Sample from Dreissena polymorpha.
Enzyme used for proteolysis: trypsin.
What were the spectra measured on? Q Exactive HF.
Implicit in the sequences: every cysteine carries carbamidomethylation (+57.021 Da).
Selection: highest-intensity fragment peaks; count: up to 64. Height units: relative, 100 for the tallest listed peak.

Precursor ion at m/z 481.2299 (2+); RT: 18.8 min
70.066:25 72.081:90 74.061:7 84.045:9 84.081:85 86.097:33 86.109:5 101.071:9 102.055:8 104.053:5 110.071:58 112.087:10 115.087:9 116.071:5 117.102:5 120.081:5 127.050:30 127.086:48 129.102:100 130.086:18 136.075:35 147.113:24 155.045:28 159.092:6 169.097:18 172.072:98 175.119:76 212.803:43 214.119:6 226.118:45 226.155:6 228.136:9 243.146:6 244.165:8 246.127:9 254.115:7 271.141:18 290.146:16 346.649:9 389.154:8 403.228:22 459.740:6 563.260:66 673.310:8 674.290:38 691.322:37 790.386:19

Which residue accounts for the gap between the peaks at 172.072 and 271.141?
Spacing 99.069 -> valine (V), residue mass 99.068.

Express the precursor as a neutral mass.
Multiplying (m/z − 1.00728) by 2 gives a neutral mass of 960.445 Da.

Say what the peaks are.
175.119 (y1) | 290.146 (y2) | 403.228 (y3) | 563.260 (y4) | 691.322 (y5) | 790.386 (y6) | 172.072 (b2) | 271.141 (b3) | 673.310 (y5-H2O) | 674.290 (y5-NH3) | 155.045 (b2-NH3) | 254.115 (b3-NH3) | 243.146 (a3) | 214.119 (internal NV) | 228.136 (internal VQ) | 72.081 (immonium V) | 84.045 (immonium Q-NH3) | 86.097 (immonium L/I) | 101.071 (immonium Q) | 112.087 (immonium R-NH3)

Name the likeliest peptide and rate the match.
GNVQCIDR
Confidence: very strong

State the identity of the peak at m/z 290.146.
The ion observed at m/z 290.146 is y2. It represents the last 2 residues (DR), charge 1+.

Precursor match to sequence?
theoretical_mz=481.2296; error=+0.6 ppm.

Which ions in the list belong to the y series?
y1, y2, y3, y4, y5 and y6.

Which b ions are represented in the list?
b2 and b3.